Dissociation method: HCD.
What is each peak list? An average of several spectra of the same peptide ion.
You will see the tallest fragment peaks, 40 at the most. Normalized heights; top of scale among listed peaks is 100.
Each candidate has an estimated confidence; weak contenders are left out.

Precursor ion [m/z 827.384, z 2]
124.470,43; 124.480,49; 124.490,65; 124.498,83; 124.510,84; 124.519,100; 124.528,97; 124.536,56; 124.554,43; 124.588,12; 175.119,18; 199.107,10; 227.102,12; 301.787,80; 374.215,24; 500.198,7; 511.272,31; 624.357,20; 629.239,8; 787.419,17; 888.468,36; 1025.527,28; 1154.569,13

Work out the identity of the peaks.
175.12 y1, 199.11 a2, 227.10 b2, 374.22 y3, 500.20 b5, 511.27 y4, 624.36 y5, 629.24 b6, 787.42 y6, 888.47 y7, 1025.53 y8, 1154.57 y9

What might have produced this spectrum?
PEGSEEHTYLHAQR 0.99

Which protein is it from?
Pyruvate dehydrogenase E1 component (aceE, P0AFG8), residues 443 to 456.